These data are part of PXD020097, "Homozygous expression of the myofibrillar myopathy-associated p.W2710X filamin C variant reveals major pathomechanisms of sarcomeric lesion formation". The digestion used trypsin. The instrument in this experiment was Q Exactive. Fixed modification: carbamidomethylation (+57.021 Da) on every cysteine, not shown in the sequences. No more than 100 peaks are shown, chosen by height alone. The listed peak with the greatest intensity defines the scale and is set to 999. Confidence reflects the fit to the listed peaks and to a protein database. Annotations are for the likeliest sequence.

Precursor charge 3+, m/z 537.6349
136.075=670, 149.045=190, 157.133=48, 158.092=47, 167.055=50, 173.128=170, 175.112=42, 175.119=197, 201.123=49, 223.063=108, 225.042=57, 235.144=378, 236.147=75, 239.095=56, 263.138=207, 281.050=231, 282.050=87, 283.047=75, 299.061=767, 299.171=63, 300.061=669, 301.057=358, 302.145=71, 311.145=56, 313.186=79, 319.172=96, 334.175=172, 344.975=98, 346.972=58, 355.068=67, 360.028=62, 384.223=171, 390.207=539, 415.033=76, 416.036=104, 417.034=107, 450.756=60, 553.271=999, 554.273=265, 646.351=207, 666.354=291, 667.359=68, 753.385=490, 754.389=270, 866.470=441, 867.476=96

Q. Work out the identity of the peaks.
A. 175.119 -> y1 +R; 319.172 -> y3 +SG; 390.207 -> y4 +A; 553.271 -> y5 +Y; 666.354 -> y6 +L; 753.385 -> y7 +S; 866.470 -> y8 +L; 263.138 -> b2 +YV; 334.175 -> b3 +A; 646.351 -> b6 +IQA; 158.092 -> y1-NH3; 302.145 -> y3-NH3; 235.144 -> a2; 173.128 -> int. LS-CO; 201.123 -> int. LS; 299.171 -> int. QAV; 313.186 -> int. AIQ; 384.223 -> int. AIQA; 136.075 -> imm Y; 236.147 -> a2 M+1; 554.273 -> y5 M+1; 667.359 -> y6 M+1; 754.389 -> y7 M+1; 867.476 -> y8 M+1

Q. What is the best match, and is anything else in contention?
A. YVAIQAVLSLYASGR (0.99)

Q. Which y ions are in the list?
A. y1, y3, y4, y5, y6, y7 and y8.

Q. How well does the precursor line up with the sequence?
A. The error is 0.0 ppm, given a calculated m/z of 537.6349.